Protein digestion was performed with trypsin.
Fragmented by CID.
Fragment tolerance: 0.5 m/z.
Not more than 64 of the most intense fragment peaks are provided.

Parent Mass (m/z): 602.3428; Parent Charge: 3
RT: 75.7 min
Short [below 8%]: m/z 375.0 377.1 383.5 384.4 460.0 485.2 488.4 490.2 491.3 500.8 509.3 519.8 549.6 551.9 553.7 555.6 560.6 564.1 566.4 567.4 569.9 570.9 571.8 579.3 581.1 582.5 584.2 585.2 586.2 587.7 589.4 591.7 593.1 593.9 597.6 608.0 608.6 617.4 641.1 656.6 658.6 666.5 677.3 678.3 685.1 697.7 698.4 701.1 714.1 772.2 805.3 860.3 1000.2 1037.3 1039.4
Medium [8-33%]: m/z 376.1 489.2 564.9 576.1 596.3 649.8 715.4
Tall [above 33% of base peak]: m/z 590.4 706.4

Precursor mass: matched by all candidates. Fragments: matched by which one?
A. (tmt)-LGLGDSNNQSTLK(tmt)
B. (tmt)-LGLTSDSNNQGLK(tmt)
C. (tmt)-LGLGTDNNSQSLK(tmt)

A
b and y ions matched to peaks: 11 for A, 4 for B and 5 for C.

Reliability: confident, 99%
Annotation:
376.1  y(1) +K(tmt)
489.2  y(2) +L
590.4  y(3) +T
677.3  y(4) +S
500.8  b(8)++
564.9  b(9)++ +Q
715.4  b(12)++ +STL
649.8  b(11)-H2O++
706.4  b(12)-H2O++
596.3  precursor-H2O+++
377.1  y(1) 13C
490.2  y(2) 13C
678.3  y(4) 13C